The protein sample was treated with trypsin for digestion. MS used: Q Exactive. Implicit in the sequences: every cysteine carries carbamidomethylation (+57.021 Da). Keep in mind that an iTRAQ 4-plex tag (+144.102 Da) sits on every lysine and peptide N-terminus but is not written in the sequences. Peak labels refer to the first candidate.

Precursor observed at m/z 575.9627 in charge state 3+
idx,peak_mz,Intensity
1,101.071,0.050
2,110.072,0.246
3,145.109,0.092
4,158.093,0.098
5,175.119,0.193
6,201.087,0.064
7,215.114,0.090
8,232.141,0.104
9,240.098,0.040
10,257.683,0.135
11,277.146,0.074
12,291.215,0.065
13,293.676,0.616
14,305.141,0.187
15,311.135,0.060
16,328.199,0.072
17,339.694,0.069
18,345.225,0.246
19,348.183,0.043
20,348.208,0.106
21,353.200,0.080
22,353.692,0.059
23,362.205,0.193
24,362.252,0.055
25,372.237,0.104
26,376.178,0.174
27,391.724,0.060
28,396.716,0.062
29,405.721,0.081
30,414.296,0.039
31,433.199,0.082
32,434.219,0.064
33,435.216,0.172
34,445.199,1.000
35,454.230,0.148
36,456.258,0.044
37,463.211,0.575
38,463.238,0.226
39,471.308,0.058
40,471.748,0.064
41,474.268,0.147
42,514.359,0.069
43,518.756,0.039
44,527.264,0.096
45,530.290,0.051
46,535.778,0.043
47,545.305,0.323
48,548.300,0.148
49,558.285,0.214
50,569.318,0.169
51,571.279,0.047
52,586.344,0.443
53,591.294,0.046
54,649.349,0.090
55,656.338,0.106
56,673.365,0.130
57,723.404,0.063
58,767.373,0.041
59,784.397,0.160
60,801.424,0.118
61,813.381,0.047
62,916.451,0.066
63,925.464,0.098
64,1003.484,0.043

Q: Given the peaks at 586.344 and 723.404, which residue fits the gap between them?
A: Measured gap 137.060 versus residue mass 137.059: a match to histidine (H).

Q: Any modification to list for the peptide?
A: Negative.

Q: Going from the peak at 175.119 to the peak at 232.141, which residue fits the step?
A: Spacing 57.022 -> glycine (G), residue mass 57.021.

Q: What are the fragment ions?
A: 175.119 -> y1+ +R, 232.141 -> y2+ +G, 345.225 -> y3+ +L, 474.268 -> y4+ +E, 545.305 -> y5+ +A, 673.365 -> y6+ +Q, 801.424 -> y7+ +Q, 916.451 -> y8+ +D, 1003.484 -> y9+ +S, 414.296 -> b2+ +LR, 586.344 -> b4+ +GD, 293.676 -> b4++, 723.404 -> b5+ +H, 362.205 -> b5++, 405.721 -> b6++ +S, 925.464 -> b7+ +D, 463.238 -> b7++, 527.264 -> b8++ +Q, 591.294 -> b9++ +Q, 158.093 -> y1-NH3+, 215.114 -> y2-NH3+, 328.199 -> y3-NH3+, 456.258 -> y4-H2O+, 656.338 -> y6-NH3+, 784.397 -> y7-NH3+, 569.318 -> b4-NH3+, 353.200 -> b5-H2O++, 353.692 -> b5-NH3++, 396.716 -> b6-H2O++, 454.230 -> b7-H2O++, 518.756 -> b8-NH3++, 201.087 -> int. AE, 101.071 -> immonium Q, 110.072 -> immonium H, 145.109 -> whole tag

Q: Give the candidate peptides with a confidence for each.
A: LRGDHSDQQAELGR
Probability: 99%

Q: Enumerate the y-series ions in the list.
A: y1, y2, y3, y4, y5, y6, y7, y8 and y9.

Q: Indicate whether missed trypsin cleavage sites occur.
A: No cut occurred after R2, so the count is 1.